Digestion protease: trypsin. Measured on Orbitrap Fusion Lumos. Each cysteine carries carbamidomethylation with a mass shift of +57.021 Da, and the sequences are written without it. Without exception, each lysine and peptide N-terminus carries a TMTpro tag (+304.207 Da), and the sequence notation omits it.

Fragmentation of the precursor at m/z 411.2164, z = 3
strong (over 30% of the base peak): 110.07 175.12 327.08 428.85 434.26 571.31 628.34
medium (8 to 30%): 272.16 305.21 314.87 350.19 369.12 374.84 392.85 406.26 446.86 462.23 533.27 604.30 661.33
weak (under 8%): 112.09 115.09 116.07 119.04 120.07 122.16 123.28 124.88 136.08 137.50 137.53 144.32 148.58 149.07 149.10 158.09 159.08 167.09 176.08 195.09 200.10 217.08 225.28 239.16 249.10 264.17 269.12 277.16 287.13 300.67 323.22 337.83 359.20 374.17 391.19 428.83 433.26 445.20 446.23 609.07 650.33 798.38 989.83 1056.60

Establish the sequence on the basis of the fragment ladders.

Precursor m/z = 411.2164, charge = 3+, neutral mass = 1230.627 Da.

y ladder (C-terminus first), start = water + proton (19.018):
y1 175.12: +156.10 = R
y3 391.19: +216.07 = possibly D + T, or E + S (order not shown)
y4 462.23: +71.04 = A
y5 533.27: +71.04 = A
y6 604.30: +71.03 = A
y7 661.33: +57.03 = G
y8 798.38: +137.05 = H
Last y ion to whole peptide (MH+): 433.25 = E with the terminal +304.21

With a proton (1.007) as the starting point, the b ladder from the N-terminus reads:
b1 434.26: +433.25 = E with the terminal +304.21
b2 571.31: +137.05 = H
b3 628.34: +57.03 = G

The steps fix EHGAAA[216.07]R, where a mass stands for residues that they leave open.

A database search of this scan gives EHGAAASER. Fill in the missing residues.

216.07 = SE (calculated 216.075)
Calculated mass 1230.628 Da; observed 1230.627 Da.

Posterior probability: 99%
Annotation:
110.07	immonium H
112.09	immonium R-NH3
158.09	y1-NH3
159.08	int(AS)
167.09	int(HG-CO)
175.12	y1
195.09	int(HG)
200.10	int(GAA)
217.08	int(SE)
277.16	b2-H2O²⁺
287.13	y2-NH3
305.21	tag ion
350.19	b4²⁺
374.17	y3-NH3
391.19	y3
406.26	a1
434.26	b1
445.20	y4-NH3
462.23	y4
533.27	y5
571.31	b2
604.30	y6
628.34	b3
661.33	y7
798.38	y8